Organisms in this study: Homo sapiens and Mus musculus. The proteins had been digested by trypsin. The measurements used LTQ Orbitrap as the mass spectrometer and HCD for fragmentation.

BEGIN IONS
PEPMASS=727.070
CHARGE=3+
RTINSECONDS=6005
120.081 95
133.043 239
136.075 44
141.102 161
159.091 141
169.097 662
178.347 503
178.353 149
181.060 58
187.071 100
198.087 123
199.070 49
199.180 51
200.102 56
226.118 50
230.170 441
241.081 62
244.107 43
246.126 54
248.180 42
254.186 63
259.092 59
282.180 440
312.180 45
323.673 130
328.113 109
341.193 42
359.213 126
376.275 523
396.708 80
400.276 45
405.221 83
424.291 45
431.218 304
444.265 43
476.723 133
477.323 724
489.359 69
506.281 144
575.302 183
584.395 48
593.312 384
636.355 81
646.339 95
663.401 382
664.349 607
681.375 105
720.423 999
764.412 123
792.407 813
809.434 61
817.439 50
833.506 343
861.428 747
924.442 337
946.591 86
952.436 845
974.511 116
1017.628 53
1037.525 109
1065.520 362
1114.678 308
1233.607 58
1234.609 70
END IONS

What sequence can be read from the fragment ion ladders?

The neutral mass of the precursor (m/z 727.070, 3+) is 2178.188 Da.

y series (read from the C-terminus; start 19.018, water plus a proton):
y1 376.275: +357.257 = K(+229.16)
y2 477.323: +101.048 = T
y3 663.401: +186.078 = W
y4 720.423: +57.022 = G
y5 833.506: +113.083 = L/I
y6 946.591: +113.085 = L/I
y7 1017.628: +71.037 = A
y8 1114.678: +97.050 = P
From the final y ion to the whole peptide (MH+): 1064.52 = an unresolved gap

b series, N-terminal residue first, counted from a proton (1.007):
b1 359.213: +358.206 = E with the terminal +229.16
b2 506.281: +147.068 = F
b3 593.312: +87.031 = S
b4 664.349: +71.037 = A
b5 792.407: +128.058 = Q
b6 952.436: +160.029 = C(+57.02)
b7 1065.520: +113.084 = L/I
b9 1233.607: +168.087 = a gap that could be A + P

Matched peptide: [+229.1629]-EFSAQC[+57.0215]IPALLGWTK[+229.1629]. Calculated mass: 2178.191 Da. Telling L from I takes more than these masses.

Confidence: 99%
Fragment annotation:
  120.081 imm F
  133.043 imm C(cam)
  141.102 int(PA-CO)
  159.091 imm W
  169.097 int(PA)
  200.102 int(AQ)
  230.170 cleaved tag
  244.107 int(GW)
  282.180 int(IPA)
  359.213 b1
  376.275 y1
  477.323 y2
  506.281 b2
  575.302 b3-H2O
  593.312 b3
  636.355 a4
  646.339 b4-H2O
  663.401 y3
  664.349 b4
  720.423 y4
  764.412 a5
  792.407 b5
  833.506 y5
  924.442 a6
  946.591 y6
  952.436 b6
  1017.628 y7
  1037.525 a7
  1065.520 b7
  1114.678 y8
  1233.607 b9
  1234.609 b9 isotope